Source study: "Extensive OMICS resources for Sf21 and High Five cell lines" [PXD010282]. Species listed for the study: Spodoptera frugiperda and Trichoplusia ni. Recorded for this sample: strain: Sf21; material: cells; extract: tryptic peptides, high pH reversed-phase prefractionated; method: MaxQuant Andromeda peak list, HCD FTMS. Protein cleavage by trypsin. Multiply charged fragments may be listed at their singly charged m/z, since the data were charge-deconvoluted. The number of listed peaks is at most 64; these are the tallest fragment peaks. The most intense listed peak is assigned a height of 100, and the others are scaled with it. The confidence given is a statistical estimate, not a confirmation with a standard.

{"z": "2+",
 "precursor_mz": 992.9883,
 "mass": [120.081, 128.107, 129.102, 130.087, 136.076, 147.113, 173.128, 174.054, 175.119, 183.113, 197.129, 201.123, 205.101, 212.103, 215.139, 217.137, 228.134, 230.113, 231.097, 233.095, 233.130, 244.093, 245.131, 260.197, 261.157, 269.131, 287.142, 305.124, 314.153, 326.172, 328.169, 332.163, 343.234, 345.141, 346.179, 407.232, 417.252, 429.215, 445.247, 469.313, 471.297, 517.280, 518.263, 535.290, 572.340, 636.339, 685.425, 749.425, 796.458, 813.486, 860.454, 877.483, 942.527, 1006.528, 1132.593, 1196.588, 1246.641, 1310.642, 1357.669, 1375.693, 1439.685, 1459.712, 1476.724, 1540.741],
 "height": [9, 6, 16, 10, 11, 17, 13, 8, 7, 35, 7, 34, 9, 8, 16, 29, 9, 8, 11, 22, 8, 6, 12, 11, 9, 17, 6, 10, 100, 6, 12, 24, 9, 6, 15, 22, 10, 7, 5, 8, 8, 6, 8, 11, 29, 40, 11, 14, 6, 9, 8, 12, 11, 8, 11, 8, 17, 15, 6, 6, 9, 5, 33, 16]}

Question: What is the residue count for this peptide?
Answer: The peptide has 16 residues.

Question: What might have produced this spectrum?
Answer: VTMITENW(kyn)EQLTQM(ox)LK
Confidence: 0.90
Other possibilities: none

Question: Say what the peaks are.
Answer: 129.102 y1-18 | 130.087 y1-17 | 147.113 y1 | 173.128 a2 | 183.113 b2-18 | 197.129 internal IT-18 | 201.123 b2 | 205.101 internal TM-28 | 212.103 internal TQ-18 | 215.139 internal IT | 217.137 internal MI-28 | 230.113 internal TQ | 231.097 internal TE | 233.095 internal TM | 244.093 internal EN | 245.131 internal MI | 260.197 y2 | 305.124 internal NW(kyn) | 314.153 b3-18 | 328.169 internal TMI-18 | 332.163 b3 | 343.234 y3-64 | 345.141 internal TEN | 346.179 internal TMI | 407.232 y3 | 417.252 a4 | 445.247 b4 | 517.280 y4-18 | 518.263 y4-17 | 535.290 y4 | 572.340 y5-64 | 636.339 y5 | 685.425 y6-64 | 749.425 y6 | 813.486 y7-64 | 860.454 y7-17 | 877.483 y7 | 942.527 y8-64 | 1006.528 y8 | 1132.593 y9-64 | 1196.588 y9 | 1246.641 y10-64 | 1310.642 y10 | 1375.693 y11-64 | 1439.685 y11 | 1476.724 y12-64 | 1540.741 y12

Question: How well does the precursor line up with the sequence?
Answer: The m/z calculates to 992.9896, so the error is -1.3 ppm.

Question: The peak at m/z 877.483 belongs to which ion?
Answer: What appears at m/z 877.483 is y7, namely the last 7 residues (QLTQMLK), charge 1+.